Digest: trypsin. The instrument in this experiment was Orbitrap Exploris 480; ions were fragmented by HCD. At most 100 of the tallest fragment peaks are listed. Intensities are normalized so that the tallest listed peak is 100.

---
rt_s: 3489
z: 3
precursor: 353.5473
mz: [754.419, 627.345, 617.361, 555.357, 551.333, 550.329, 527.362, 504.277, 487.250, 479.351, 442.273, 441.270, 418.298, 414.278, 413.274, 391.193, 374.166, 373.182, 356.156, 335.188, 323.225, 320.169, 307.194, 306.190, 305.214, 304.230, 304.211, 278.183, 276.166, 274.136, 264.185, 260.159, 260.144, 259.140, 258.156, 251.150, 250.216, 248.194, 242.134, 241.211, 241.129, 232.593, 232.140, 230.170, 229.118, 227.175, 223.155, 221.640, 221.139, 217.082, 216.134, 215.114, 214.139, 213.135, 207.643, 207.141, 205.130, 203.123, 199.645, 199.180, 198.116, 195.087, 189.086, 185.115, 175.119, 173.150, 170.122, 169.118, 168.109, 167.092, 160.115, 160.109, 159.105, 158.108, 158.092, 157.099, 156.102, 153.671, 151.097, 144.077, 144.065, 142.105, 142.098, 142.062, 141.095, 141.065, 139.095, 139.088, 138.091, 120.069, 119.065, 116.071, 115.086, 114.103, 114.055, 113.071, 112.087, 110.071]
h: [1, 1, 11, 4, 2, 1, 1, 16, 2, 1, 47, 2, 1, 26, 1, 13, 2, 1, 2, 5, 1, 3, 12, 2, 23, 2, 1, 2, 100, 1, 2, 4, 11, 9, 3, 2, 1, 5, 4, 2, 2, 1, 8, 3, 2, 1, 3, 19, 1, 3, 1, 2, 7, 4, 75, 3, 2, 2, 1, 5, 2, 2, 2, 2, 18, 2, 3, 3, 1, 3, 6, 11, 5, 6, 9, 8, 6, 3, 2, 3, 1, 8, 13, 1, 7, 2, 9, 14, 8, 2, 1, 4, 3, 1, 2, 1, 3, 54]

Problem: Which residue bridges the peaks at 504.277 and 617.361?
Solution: The spacing of 113.084 matches leucine or isoleucine (L/I), whose residue mass is 113.084.

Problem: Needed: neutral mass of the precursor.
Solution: 1057.620 Da, obtained as 3 × (m/z − 1.00728).

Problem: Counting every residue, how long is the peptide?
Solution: The peptide is 9 residues long.

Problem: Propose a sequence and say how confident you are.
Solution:
* LLQSLLDTR (very likely, 90%)

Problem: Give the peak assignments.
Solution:
mz,ion
112.087,imm R-NH3
158.092,y1-NH3
175.119,y1
199.180,a2
227.175,b2
258.156,y2-H2O
259.140,y2-NH3
276.166,y2
373.182,y3-H2O
374.166,y3-NH3
391.193,y3
487.250,y4-NH3
504.277,y4
617.361,y5

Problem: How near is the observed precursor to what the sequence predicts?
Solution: That is an error of +6.5 ppm, since the calculated m/z is 353.5450.

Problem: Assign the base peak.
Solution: The ion observed at m/z 276.166 is y2. It represents the last 2 residues (TR), charge 1+.